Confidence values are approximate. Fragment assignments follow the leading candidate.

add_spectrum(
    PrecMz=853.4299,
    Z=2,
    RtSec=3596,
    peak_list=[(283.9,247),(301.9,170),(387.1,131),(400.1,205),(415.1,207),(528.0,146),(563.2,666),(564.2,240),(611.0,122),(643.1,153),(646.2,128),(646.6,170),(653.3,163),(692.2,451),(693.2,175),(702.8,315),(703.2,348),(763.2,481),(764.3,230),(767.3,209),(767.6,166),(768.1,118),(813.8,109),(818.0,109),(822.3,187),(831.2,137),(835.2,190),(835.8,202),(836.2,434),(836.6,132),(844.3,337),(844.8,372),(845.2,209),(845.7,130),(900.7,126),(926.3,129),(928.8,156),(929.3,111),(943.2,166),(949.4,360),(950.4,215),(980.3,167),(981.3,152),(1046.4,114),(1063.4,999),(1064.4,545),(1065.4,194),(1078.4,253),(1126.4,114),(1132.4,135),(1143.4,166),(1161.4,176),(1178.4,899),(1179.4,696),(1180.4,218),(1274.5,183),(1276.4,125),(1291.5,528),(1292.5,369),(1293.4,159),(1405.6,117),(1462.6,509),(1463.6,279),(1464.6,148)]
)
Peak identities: b3-H2O+ 283.9; b3+ 301.9; a4+ 387.1; y3+ 400.1; b4+ 415.1; b5+ 528.0; y4+ 563.2; y4+ iso1 564.2; b6+ 643.1; y10++ 646.2; y5+ 692.2; y5+ iso1 693.2; y11++ 703.2; y6+ 763.2; y6+ iso1 764.3; y12++ 767.3; y13++ 818.0; parent-H2O++ 844.8; b8-NH3+ 926.3; b8+ 943.2; y7+ 949.4; y7+ iso1 950.4; y8+ 1063.4; y8+ iso1 1064.4; b10-NH3+ 1126.4; b10+ 1143.4; y9-NH3+ 1161.4; y9+ 1178.4; y9+ iso1 1179.4; y10-NH3+ 1274.5; y10+ 1291.5; y10+ iso1 1292.5; b12+ 1462.6; b12+ iso1 1463.6
Interpretation: ATEILDNWAEYRPK
Match probability: 0.99
Close rivals: -
Mods: none
Formula: C77H116N20O24
Theoretical neutral mass: 1704.8471 Da
Precursor error: -1.1 ppm
Cleavages seen: 12 of 13
Precursor neutral mass: 1704.845 Da
Residues the ladder does not order: P13-K14

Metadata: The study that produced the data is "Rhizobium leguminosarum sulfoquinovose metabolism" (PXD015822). Sample species: Rhizobium cf. leguminosarum. The study examines how Rhizobium leguminosarum metabolises sulfoquinovose by comparing whole-cell proteomes of cultures grown with and without sulfoquinovose. Five biological replicates per growth condition were analysed by label-free quantification. Recorded for this sample: material: whole cell lysate; treatment: sulfoquinovose. The digestion used trypsin. The measurements used LTQ Orbitrap Elite as the mass spectrometer and CID for fragmentation. Fragments were measured at unit resolution, so match them within 0.5 m/z.